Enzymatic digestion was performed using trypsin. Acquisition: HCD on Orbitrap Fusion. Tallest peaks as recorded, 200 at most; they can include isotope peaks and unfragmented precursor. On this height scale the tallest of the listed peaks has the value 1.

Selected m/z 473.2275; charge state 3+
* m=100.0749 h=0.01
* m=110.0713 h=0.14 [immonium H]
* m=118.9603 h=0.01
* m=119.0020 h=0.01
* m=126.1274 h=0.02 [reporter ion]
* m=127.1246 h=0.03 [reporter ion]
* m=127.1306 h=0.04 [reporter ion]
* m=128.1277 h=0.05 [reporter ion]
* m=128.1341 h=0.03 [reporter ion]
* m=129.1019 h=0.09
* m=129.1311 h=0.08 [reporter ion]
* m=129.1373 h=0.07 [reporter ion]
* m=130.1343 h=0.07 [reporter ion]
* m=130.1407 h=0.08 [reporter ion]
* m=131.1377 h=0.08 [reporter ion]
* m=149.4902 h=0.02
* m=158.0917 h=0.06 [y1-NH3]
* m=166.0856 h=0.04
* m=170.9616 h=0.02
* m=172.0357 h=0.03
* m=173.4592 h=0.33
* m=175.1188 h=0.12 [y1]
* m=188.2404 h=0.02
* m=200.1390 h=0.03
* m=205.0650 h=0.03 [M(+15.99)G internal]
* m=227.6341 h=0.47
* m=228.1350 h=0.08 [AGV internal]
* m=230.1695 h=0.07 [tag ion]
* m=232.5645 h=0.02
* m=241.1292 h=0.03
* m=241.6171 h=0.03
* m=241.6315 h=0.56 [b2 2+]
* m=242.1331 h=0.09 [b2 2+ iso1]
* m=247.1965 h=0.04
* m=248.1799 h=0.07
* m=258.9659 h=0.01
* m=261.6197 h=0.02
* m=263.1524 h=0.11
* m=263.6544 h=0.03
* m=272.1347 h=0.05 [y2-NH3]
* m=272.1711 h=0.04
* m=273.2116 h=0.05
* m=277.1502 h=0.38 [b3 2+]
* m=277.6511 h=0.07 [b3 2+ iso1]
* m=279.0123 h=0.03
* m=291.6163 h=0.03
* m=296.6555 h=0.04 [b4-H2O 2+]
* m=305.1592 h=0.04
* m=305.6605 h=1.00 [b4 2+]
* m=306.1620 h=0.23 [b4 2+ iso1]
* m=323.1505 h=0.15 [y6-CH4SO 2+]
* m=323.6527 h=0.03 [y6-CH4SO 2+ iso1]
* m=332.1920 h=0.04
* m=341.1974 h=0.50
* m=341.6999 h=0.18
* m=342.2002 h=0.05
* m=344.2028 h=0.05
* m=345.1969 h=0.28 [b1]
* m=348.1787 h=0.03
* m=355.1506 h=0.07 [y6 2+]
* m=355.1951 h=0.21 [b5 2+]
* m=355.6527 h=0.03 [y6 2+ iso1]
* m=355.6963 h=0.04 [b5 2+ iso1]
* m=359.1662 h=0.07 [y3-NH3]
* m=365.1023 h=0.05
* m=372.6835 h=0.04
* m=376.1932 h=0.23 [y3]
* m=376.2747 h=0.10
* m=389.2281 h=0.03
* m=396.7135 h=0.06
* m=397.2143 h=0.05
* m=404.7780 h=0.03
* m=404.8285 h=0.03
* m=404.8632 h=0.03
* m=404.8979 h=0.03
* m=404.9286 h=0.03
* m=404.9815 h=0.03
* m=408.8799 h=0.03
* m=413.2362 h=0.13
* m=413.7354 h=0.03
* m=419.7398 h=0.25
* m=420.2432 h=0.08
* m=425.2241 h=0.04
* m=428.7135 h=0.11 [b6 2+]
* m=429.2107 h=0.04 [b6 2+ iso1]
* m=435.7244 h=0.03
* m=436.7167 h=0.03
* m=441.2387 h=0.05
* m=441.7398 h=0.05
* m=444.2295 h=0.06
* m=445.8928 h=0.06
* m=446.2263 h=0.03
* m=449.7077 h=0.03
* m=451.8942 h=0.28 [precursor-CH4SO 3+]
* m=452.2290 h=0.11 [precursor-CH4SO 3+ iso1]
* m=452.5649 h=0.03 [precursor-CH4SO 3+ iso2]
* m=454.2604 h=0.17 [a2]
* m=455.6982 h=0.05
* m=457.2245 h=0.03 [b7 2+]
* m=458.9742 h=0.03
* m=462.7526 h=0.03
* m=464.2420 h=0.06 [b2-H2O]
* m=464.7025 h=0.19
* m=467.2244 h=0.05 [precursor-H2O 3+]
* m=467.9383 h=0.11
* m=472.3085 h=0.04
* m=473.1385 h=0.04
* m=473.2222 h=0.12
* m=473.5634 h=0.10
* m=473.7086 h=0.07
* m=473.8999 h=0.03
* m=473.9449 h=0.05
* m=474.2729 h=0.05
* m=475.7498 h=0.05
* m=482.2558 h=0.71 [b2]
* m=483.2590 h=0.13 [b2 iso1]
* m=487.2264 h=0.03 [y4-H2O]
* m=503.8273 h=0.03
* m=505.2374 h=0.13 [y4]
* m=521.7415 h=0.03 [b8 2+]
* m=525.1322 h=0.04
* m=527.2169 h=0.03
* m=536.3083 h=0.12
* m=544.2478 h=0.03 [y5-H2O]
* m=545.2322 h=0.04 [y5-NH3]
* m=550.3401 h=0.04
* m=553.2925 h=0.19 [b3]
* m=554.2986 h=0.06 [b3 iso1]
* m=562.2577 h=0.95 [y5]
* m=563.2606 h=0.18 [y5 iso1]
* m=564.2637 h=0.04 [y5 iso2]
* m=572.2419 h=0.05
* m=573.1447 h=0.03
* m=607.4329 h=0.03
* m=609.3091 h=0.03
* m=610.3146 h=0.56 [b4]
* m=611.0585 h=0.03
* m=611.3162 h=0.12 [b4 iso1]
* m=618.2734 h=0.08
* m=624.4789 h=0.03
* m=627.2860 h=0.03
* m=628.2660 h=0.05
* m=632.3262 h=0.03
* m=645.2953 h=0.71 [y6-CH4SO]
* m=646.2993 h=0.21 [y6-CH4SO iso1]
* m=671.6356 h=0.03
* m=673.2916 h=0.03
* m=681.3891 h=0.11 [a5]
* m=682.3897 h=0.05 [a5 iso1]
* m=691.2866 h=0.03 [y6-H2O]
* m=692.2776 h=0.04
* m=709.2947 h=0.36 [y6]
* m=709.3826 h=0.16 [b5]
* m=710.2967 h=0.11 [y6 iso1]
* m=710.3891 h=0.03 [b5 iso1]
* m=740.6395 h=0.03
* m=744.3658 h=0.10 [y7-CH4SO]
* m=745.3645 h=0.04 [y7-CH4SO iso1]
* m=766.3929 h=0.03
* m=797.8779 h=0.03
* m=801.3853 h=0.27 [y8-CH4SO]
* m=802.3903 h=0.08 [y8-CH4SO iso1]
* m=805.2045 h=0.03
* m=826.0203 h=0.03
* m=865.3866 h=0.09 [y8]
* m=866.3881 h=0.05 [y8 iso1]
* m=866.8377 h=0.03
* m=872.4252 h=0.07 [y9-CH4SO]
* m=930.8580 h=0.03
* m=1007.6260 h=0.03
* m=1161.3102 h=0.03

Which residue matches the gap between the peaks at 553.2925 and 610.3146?
For a gap of 57.0221, the match is glycine (G), with residue mass 57.0215.

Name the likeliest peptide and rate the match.
1. (+229.16)-DHAGVM(+15.99)GESNR, 99%

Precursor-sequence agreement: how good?
Using the theoretical m/z of 473.2279, one obtains an error of -0.8 ppm.

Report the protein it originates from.
Rap1 GTPase-GDP dissociation stimulator 1 (RAP1GDS1, P52306), residues 458 to 468.

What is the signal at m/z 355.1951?
mz=355.1951; ion=b5 2+; description=the first 5 residues (DHAGV), charge 2+

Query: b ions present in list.
b1, b2, b3, b4, b5, b6, b7 and b8.